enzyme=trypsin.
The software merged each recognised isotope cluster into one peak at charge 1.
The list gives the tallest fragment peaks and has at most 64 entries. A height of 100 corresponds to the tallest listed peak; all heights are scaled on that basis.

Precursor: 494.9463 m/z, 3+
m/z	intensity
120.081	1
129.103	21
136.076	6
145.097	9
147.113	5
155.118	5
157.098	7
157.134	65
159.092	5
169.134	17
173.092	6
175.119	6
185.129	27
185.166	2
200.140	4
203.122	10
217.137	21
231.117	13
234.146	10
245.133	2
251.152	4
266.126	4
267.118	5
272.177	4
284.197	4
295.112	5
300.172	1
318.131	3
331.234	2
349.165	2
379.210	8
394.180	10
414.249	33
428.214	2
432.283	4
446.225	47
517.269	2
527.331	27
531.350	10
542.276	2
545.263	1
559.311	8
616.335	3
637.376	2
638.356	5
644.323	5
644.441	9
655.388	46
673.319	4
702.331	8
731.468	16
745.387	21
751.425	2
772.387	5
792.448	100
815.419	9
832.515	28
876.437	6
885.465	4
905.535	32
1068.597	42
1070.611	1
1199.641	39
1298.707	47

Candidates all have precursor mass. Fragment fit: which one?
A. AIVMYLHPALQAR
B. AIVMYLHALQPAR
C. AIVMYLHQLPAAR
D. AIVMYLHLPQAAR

Option C.

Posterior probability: 0.99
Fragment assignments: 792.448 (y7) | 157.134 (a2) | 1298.707 (y11) | 655.388 (y6) | 1068.597 (y9) | 1199.641 (y10) | 414.249 (y4) | 905.535 (y8) | 185.129 (b2) | 527.331 (y5) | 231.117 (int VM) | 203.122 (int VM-CO) | 394.180 (int VMY) | 379.210 (int LHQ) | 136.076 (Imm-Y) | 175.119 (y1) | 295.112 (int MY) | 267.118 (int MY-CO) | 266.126 (int HQ) | 251.152 (int LH) | 284.197 (b3) | 542.276 (int YLHQ)